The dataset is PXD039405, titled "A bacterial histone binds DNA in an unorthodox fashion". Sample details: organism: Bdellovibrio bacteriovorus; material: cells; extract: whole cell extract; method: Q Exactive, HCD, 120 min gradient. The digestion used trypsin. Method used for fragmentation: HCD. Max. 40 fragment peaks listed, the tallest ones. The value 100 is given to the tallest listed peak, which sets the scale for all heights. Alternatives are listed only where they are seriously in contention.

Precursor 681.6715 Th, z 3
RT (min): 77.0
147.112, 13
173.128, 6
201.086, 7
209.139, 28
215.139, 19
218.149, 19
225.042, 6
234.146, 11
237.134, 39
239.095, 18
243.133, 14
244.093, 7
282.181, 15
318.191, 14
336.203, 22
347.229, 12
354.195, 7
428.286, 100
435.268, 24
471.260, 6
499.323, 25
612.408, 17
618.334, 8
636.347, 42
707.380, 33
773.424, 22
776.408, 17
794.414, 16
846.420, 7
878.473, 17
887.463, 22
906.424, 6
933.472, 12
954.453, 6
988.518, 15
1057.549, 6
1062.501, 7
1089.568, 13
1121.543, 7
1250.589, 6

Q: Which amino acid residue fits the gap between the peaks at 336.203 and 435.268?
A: The distance between the peaks is 99.065, which fits the residue mass of valine (V), 99.068.

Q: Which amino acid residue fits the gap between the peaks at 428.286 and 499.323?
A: Observed difference: 71.037. Matching residue: alanine (A). Residue mass: 71.037.

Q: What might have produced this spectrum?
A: HVVVSNASC[Carbamidomethyl]TTN[Deamidated]C[Carbamidomethyl]LAPLAK (95%)

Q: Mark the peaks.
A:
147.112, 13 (y1+)
173.128, 6 (?)
201.086, 7 (?)
209.139, 28 (a2+)
215.139, 19 (?)
218.149, 19 (y2+)
225.042, 6 (?)
234.146, 11 (?)
237.134, 39 (b2+)
239.095, 18 (?)
243.133, 14 (?)
244.093, 7 (?)
282.181, 15 (internal-LAP)
318.191, 14 (b3-H2O+)
336.203, 22 (b3+)
347.229, 12 (?)
354.195, 7 (b7++)
428.286, 100 (y4+)
435.268, 24 (b4+)
471.260, 6 (?)
499.323, 25 (y5+)
612.408, 17 (y6+)
618.334, 8 (b6-H2O+)
636.347, 42 (b6+)
707.380, 33 (b7+)
773.424, 22 (?)
776.408, 17 (b8-H2O+)
794.414, 16 (b8+)
846.420, 7 (?)
878.473, 17 (?)
887.463, 22 (y8+)
906.424, 6 (?)
933.472, 12 (?)
954.453, 6 (b9+)
988.518, 15 (y9+)
1057.549, 6 (?)
1062.501, 7 (?)
1089.568, 13 (y10+)
1121.543, 7 (?)
1250.589, 6 (?)

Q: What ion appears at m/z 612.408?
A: At m/z 612.408 the ion is y6+, which denotes the last 6 residues (LAPLAK), charge 1+.